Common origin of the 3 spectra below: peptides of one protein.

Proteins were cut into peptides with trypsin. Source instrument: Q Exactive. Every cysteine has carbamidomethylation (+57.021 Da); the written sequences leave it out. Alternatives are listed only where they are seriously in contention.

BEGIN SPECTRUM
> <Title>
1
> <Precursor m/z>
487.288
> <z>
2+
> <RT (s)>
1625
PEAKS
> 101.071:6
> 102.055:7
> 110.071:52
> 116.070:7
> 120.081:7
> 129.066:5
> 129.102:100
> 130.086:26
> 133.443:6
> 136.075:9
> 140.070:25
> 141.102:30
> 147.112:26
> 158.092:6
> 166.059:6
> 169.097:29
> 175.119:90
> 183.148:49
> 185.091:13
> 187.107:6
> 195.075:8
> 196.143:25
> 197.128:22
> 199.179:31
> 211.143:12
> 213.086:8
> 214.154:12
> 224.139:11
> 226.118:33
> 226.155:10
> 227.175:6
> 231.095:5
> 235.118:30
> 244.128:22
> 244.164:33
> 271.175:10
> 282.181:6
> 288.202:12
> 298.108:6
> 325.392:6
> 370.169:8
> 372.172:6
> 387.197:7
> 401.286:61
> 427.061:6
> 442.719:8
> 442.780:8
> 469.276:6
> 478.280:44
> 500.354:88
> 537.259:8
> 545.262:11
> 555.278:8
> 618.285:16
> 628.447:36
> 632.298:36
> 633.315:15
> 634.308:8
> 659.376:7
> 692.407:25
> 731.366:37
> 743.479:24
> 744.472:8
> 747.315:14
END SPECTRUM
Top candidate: ETDKVILR
ID confidence: 0.99
Assigned peaks: y1 175.119, y4 500.354, y3 401.286, precursor-H2O(2+) 478.280, y5 628.447, y6 743.479, y2 288.202, y2-NH3 271.175, b2-H2O 213.086, b5-H2O 555.278, a1 102.055, y1-NH3 158.092, b2 231.095

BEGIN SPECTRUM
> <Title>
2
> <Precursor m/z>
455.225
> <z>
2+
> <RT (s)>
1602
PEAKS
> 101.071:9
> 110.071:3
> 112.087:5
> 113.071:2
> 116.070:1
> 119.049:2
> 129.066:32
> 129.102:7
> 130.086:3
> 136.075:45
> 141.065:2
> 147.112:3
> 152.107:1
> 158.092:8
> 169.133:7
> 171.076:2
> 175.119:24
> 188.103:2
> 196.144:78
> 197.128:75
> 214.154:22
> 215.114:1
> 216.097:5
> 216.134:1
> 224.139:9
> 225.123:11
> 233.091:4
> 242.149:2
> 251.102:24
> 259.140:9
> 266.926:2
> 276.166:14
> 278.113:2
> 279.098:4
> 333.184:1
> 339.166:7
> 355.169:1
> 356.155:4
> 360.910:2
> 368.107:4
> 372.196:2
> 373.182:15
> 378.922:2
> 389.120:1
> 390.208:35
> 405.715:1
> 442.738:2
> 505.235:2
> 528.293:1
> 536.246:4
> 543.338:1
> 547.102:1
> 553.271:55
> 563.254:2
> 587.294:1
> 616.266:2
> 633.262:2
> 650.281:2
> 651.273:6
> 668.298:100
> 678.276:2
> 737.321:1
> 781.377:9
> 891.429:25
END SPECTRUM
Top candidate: QIDYNTR
ID confidence: 0.99
Assigned peaks: y5 668.298, y4 553.271, imm Y 136.075, y3 390.208, y1 175.119, internal-DY-CO 251.102, a2 214.154, y3-NH3 373.182, y2 276.166, b2-NH3 225.123, b2-H2O 224.139, y6 781.377, a1 101.071, y2-NH3 259.140, y1-NH3 158.092, b3-H2O 339.166, y5-NH3 651.273, internal-NT 216.097, imm R-NH3 112.087, internal-DY 279.098, y4-NH3 536.246, y3-H2O 372.196, y5-H2O 650.281, internal-NT-CO 188.103, internal-YN 278.113, b5-H2O 616.266, b2 242.149

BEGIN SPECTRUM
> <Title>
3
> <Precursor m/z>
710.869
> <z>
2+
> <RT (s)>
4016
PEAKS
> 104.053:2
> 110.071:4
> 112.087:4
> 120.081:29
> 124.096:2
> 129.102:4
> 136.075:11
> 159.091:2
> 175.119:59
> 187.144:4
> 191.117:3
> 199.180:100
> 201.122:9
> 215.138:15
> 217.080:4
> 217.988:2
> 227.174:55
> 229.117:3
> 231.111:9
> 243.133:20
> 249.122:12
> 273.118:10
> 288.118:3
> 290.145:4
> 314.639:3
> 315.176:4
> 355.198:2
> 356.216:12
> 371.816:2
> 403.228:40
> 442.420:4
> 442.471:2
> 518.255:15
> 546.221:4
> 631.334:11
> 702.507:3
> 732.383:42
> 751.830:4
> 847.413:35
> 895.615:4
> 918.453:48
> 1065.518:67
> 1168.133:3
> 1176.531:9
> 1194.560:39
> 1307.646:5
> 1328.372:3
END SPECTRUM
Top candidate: ILEFADTIDLDR
ID confidence: 0.99
Assigned peaks: a2 199.180, y9 1065.518, y1 175.119, b2 227.174, y8 918.453, y6 732.383, y3 403.228, y10 1194.560, y7 847.413, imm F 120.081, internal-LE 243.133, y4 518.255, internal-TI 215.138, b3 356.216, y5 631.334, y2-NH3 273.118, internal-ID-CO 201.122, y11 1307.646, y2 290.145, internal-DT 217.080, imm R-NH3 112.087, internal-TI-CO 187.144, internal-ID 229.117, internal-ADT 288.118

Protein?
UPF0597 protein HMPREF9195_02031 (HMPREF9195_02031, A0AA87TFR5, Treponema medium).

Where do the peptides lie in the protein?
ILEFADTIDLDR (185-196), QIDYNTR (204-210), ETDKVILR (418-425).

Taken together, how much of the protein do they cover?
That is 27 of 431 residues, so 6%.